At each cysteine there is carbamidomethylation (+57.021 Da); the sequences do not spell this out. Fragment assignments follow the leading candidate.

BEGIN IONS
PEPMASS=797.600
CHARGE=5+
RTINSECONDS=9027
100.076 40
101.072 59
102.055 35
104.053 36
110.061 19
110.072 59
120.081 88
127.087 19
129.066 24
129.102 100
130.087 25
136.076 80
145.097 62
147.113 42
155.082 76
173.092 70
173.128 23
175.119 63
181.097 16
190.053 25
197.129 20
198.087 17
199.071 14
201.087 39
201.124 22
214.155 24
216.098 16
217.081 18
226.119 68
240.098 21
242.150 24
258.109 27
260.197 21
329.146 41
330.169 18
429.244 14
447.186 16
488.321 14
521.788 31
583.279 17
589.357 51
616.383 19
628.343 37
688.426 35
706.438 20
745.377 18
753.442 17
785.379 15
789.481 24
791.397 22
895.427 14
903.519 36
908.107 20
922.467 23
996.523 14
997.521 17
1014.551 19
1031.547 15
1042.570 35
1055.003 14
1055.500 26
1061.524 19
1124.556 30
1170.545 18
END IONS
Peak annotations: 101.072 Imm-Q, 102.055 Imm-E, 104.053 Imm-M, 110.072 Imm-H, 129.102 y(1)-H2O, 130.087 y(1)-NH3, 145.097 a(2), 147.113 y(1), 155.082 b(2)-H2O, 173.092 b(2), 226.119 b(3)-H2O, 260.197 y(2), 329.146 int(AEQ), 330.169 int(SEL), 589.357 y(5), 688.426 y(6), 789.481 y(7), 903.519 y(8), 908.107 b(25) 3+, 1014.551 y(9)-NH3, 1170.545 b(12)-H2O
Shortlist: {"ATAEQISSQTGNKVHAIQCDVRDPDMVQNTVSELIK via the M+1 peak": "85%"}
Modified residues: only the fixed ones
Formula: C165H276N50O60S2
From protein: 2,4-dienoyl-CoA reductase [(3E)-enoyl-CoA-producing], mitochondrial (DECR1, Q16698)
Protein positions: 98-133

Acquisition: Sample origin: Homo sapiens. The sample: material: peripheral blood mononuclear cells; treatment: inflammatory stimulation plus dexamethasone; extract: nuclear proteins; method: Q Exactive LC-MS/MS. The enzyme used for digestion was trypsin. Fragmentation technique: HCD.